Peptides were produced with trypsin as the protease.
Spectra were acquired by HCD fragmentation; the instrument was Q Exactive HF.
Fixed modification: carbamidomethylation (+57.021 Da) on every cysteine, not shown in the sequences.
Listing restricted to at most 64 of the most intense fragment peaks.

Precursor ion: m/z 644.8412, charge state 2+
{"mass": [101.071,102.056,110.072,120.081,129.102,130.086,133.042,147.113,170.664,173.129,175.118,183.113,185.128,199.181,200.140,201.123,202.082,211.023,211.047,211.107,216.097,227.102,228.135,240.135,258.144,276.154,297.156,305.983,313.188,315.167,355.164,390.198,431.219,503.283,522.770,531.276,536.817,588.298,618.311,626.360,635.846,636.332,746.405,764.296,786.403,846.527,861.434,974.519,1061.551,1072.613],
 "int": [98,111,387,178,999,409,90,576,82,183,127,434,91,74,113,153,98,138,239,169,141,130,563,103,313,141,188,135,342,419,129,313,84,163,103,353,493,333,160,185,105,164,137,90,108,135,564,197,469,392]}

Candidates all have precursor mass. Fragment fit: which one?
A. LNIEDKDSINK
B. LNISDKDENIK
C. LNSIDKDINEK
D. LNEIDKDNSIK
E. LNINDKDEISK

C: LNSIDKDINEK.

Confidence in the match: 0.99
Ion assignments: E immonium at 102.056 | y1-H2O at 129.102 | y1-NH3 at 130.086 | y1 at 147.113 | SI-CO internal at 173.129 | SI-H2O internal at 183.113 | a2 at 200.140 | SI internal at 201.123 | NS internal at 202.082 | b2-NH3 at 211.107 | b2 at 228.135 | y2-H2O at 258.144 | y2 at 276.154 | b3-H2O at 297.156 | b3 at 315.167 | y3 at 390.198 | y7(2+) at 431.219 | y4 at 503.283 | y9-NH3(2+) at 522.770 | y9(2+) at 531.276 | y10(2+) at 588.298 | y5 at 618.311 | prec-H2O(2+) at 635.846 | prec-NH3(2+) at 636.332 | y6 at 746.405 | b7 at 786.403 | y7 at 861.434 | y8 at 974.519 | y9 at 1061.551